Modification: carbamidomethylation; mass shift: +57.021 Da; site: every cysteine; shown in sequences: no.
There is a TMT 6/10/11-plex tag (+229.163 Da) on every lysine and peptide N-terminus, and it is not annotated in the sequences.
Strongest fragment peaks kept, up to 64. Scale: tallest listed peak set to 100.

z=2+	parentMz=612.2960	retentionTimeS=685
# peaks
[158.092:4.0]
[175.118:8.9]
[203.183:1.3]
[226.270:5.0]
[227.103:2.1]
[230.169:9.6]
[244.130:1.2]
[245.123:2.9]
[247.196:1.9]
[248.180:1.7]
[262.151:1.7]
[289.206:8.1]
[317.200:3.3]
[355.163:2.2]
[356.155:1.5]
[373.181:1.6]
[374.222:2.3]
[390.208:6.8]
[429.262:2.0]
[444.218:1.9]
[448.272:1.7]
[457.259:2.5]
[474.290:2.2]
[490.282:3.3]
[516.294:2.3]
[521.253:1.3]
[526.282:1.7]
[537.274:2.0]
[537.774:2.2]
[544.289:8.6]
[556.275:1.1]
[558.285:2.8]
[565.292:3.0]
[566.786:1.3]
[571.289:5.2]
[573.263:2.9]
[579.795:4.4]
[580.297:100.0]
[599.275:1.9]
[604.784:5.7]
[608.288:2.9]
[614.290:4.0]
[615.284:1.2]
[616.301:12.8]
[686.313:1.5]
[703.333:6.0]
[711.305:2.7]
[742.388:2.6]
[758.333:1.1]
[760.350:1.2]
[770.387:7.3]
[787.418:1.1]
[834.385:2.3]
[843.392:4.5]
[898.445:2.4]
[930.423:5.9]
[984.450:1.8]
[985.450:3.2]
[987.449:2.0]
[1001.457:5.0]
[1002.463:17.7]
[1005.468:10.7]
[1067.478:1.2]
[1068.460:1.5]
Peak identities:
158.092: y1-17
175.118: y1
230.169: whole tag
245.123: y2-17
262.151: y2
289.206: a1
317.200: b1
373.181: y3-17
374.222: b2
390.208: y3
457.259: b3-64
521.253: b3
544.289: b4-64
580.297: a4
599.275: y5-17
608.288: b4
616.301: y5
686.313: y6-17
703.333: y6
770.387: b6-64
834.385: b6
843.392: y8-64
898.445: b7-64
Candidate peptides:
  SGM(+15.99)SPEQSR (0.99)
Modifications: oxidation on M3; Precursor error: -3.3 ppm; Share of listed intensity explained: 62%; Bonds covered: 7 of 8; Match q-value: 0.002; Observed mass: 1222.577 Da; Residues the ladder does not order: P5-E6

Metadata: The analysed material came from Homo sapiens. Sample details: strain: SaOS-2; material: osteosarcoma cells; tmt mix: MST4 overexpression and empty vector control, three replicates each. Cleaved with trypsin. The measurements used Orbitrap Fusion as the mass spectrometer and HCD for fragmentation.